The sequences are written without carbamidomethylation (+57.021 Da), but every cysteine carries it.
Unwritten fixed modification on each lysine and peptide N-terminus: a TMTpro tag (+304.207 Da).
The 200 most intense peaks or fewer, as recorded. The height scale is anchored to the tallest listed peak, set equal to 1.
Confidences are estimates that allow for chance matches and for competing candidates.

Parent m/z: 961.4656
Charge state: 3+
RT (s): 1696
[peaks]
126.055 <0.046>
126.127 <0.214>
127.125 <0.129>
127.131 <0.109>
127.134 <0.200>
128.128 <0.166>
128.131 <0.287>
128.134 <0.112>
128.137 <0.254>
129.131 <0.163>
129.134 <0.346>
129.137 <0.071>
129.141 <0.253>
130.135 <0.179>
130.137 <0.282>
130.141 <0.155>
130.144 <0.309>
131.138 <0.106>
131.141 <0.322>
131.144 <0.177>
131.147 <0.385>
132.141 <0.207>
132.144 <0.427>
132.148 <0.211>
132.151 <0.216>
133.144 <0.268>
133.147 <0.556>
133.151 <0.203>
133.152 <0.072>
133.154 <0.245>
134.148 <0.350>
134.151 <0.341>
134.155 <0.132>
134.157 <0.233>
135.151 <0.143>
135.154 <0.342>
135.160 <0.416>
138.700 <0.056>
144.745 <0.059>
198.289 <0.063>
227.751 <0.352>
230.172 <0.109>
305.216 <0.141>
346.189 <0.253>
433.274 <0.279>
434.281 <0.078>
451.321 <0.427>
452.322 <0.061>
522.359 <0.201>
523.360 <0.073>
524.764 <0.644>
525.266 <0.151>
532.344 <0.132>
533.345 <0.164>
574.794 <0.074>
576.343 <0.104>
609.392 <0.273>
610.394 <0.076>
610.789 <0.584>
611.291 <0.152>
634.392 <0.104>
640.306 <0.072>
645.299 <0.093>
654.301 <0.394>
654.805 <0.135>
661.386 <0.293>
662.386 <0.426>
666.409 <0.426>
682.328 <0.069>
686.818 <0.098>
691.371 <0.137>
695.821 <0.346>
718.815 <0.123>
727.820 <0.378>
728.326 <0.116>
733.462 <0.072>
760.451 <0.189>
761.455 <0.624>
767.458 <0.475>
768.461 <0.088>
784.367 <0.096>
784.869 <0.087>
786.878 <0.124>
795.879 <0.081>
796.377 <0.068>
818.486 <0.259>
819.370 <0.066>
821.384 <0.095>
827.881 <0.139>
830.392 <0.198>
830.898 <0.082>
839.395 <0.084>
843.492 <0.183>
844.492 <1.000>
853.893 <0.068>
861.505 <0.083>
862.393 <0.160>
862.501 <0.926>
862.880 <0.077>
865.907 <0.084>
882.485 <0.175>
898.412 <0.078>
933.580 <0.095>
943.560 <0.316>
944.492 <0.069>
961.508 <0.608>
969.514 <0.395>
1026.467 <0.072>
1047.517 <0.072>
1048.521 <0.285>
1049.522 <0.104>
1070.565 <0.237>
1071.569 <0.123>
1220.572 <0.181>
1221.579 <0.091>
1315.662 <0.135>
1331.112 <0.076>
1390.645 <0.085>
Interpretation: RDDIEDGDSM(ox)ISSATSDTGSAK [very strong, 99%]
Modified residues: oxidation on M10 | Calculated monoisotopic mass: 2881.3744 Da | Precursor mass error: +0.2 ppm | Intensity explained: 67% | Protein match: Protein polybromo-1 (PBRM1, Q86U86) | Residues: 490-511 | Species: Homo sapiens | Measured neutral mass: 2881.375 Da
Annotation:
  451.321 y1
  522.359 y2
  609.392 y3
  666.409 y4
  767.458 y5
  882.485 y6
  969.514 y7
  1070.565 y8
  1315.662 y11
  576.343 b2
  691.371 b3
  346.189 b3^2
  1048.521 b6
  524.764 b6^2
  1220.572 b8
  610.789 b8^2
  654.301 b9^2
  727.820 b10^2
  784.367 b11^2
  827.881 b12^2
  645.299 b9-H2O^2
  1390.645 b10-CH4SO
  718.815 b10-H2O^2
  819.370 b12-NH3^2
  862.393 b13-H2O^2
  862.880 b13-NH3^2
  898.412 b14-NH3^2
  305.216 whole tag
  126.127 reporter ion
  127.125 reporter ion
  127.131 reporter ion
  127.134 reporter ion
  128.128 reporter ion
  128.131 reporter ion
  128.134 reporter ion
  128.137 reporter ion
  129.131 reporter ion
  129.134 reporter ion
  129.137 reporter ion
  129.141 reporter ion
  130.135 reporter ion
  130.137 reporter ion
  130.141 reporter ion
  130.144 reporter ion
  131.138 reporter ion
  131.141 reporter ion
  131.144 reporter ion
  131.147 reporter ion
  132.141 reporter ion
  132.144 reporter ion
  132.148 reporter ion
  132.151 reporter ion
  133.144 reporter ion
  133.147 reporter ion
  133.151 reporter ion
  133.152 reporter ion
  133.154 reporter ion
  134.148 reporter ion
  134.151 reporter ion
  134.155 reporter ion
  134.157 reporter ion
  135.151 reporter ion
  135.154 reporter ion
  135.160 reporter ion
  452.322 y1 isotope
  523.360 y2 isotope
  525.266 b6^2 isotope
  610.394 y3 isotope
  611.291 b8^2 isotope
  654.805 b9^2 isotope
  728.326 b10^2 isotope
  768.461 y5 isotope
  784.869 b11^2 isotope
  1049.522 b6 isotope
  1071.569 y8 isotope
  1221.579 b8 isotope

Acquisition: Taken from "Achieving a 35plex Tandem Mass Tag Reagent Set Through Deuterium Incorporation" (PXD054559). Material from Homo sapiens was analysed. Sample conditions: material: cells. Proteolytic enzyme: trypsin. Fragmentation = HCD.